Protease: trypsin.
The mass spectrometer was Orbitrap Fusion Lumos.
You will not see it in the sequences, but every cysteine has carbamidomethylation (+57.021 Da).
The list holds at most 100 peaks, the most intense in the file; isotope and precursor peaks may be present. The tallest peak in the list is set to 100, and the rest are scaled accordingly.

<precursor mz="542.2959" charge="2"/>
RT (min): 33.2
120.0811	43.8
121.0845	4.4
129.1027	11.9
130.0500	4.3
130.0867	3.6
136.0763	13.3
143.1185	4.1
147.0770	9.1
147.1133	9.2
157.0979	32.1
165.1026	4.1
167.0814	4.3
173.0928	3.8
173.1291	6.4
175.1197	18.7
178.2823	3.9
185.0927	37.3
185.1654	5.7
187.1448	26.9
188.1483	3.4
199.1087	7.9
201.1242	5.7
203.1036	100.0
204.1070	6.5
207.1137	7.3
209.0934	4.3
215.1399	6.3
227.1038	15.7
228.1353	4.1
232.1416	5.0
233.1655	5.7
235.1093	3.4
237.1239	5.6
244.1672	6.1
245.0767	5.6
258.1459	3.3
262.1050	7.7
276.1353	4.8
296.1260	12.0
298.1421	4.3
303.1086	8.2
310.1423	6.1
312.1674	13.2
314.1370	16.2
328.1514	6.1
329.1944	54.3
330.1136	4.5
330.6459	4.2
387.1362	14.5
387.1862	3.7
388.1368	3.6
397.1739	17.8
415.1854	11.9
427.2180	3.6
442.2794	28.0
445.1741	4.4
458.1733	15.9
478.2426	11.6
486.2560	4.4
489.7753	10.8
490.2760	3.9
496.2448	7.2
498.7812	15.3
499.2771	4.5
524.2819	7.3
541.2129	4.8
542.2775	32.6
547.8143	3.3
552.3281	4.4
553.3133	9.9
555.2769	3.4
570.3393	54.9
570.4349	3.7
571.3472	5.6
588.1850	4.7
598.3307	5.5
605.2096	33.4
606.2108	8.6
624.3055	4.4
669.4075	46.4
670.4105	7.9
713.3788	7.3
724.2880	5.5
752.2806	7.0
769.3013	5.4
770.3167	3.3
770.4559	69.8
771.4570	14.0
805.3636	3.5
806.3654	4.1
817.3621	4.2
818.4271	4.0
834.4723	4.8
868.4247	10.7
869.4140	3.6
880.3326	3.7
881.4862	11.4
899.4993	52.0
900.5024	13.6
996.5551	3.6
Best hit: SPETIQVPGR (almost certain, 99%)
Formula: C46H78N14O16
Monoisotopic mass: 1082.5720 Da
Mass error: +4.8 ppm
Explained intensity: 40%
Cleavages seen: 7 of 9
Neutral mass: 1082.577 Da
Order taken from the database: I5-V7
Fragment ions:
| m/z | ion |
|---|---|
| 175.1197 | y1 |
| 232.1416 | y2 |
| 329.1944 | y3 |
| 669.4075 | y6 |
| 770.4559 | y7 |
| 899.4993 | y8 |
| 996.5551 | y9 |
| 498.7812 | y9^2 |
| 185.0927 | b2 |
| 314.1370 | b3 |
| 415.1854 | b4 |
| 312.1674 | y3-NH3 |
| 881.4862 | y8-H2O |
| 489.7753 | y9-H2O^2 |
| 167.0814 | b2-H2O |
| 296.1260 | b3-H2O |
| 397.1739 | b4-H2O |
| 157.0979 | a2 |
| 387.1862 | a4 |
| 310.1423 | internal-PET-H2O |
| 328.1514 | internal-PET |
| 490.2760 | y9-H2O^2+i |
| 670.4105 | y6+i |
| 771.4570 | y7+i |
| 900.5024 | y8+i |